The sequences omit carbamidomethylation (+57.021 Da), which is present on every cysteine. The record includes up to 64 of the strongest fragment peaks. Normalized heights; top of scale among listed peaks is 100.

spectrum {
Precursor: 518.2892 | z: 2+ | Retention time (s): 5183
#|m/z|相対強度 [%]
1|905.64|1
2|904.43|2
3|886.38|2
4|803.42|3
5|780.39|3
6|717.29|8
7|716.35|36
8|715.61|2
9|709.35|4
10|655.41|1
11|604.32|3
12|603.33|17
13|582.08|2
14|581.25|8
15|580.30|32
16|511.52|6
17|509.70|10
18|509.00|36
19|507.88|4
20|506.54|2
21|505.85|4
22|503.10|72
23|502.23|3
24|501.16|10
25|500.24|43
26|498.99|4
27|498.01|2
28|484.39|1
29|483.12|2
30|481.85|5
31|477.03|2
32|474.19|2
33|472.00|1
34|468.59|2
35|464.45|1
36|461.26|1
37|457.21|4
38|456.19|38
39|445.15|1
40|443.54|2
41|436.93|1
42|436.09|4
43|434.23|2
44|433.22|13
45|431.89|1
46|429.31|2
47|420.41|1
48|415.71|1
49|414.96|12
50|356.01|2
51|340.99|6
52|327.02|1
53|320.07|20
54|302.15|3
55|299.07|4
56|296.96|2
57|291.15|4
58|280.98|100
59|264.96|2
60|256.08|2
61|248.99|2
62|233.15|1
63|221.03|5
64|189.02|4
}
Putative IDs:
1. AALAEFISTL - confident
Molecular formula: C48H78N10O15
Calculated monoisotopic mass: 1034.5648 Da
Mass error: -0.9 ppm
Matched intensity: 40%
Bond coverage: 7 of 9
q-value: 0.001
Stretches of unproven order: A1-L3
Ions assigned: {"b5": 456.19, "b7": 716.35, "precursor-18^2": 509.00, "y5": 580.30, "y3": 320.07, "b6": 603.33, "y4": 433.22, "y5+i": 581.25, "b7+i": 717.29, "y6": 709.35, "b5+i": 457.21, "y3-18": 302.15, "b6+i": 604.32, "y7": 780.39, "b8": 803.42, "y4+i": 434.23, "b9": 904.43}

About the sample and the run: For digestion, trypsin was used. Fragmentation used: CID. Expect fragment mass errors of up to 0.5 m/z.